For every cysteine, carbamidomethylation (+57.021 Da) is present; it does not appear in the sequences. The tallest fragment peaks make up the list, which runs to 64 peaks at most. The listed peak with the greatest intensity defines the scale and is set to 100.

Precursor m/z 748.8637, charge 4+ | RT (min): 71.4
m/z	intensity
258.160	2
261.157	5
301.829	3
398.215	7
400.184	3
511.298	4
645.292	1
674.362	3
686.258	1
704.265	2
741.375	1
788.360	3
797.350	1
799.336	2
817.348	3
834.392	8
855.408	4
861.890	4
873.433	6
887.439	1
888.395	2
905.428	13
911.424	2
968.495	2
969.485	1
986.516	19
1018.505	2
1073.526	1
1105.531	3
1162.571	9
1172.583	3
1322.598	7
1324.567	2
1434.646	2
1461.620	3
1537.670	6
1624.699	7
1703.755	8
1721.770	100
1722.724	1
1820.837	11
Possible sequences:
#1 VVLDTGSSNLWVPSSQCGSIACYLHNK (0.99)
PTMs: only the fixed ones
Formula: C129H202N36O42S2
Monoisotopic mass: 2991.4219 Da
Precursor mass error: +1.3 ppm
Backbone bonds with an ion: 16 of 26
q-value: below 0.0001
Source protein: Peptidase A1 domain-containing protein (SMACR_03712, A0A8S8ZYK3)
Location: 100-126
Taxon: Sordaria macrospora
Order taken from the database: V1-N9, S15-Q16, N26-K27
Interpreted peaks:
y_15+: 1721.770
b_10+: 986.516
y_7+: 905.428
y_16+: 1820.837
y_10+: 1162.571
y_15-H2O+: 1703.755
y_6+: 834.392
y_14+: 1624.699
y_3+: 398.215
y_11+: 1322.598
y_13+: 1537.670
b_9+: 873.433
y_2+: 261.157
y_4+: 511.298
int(PSSQ): 400.184
y_9+: 1105.531
b_11+: 1172.583
y_5+: 674.362
b_10-H2O+: 968.495
y_8+: 1018.505
y_7-NH3+: 888.395
b_8-H2O+: 741.375
b_10-NH3+: 969.485

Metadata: Taxon: Sordaria macrospora. The peptides come from proteins digested with trypsin.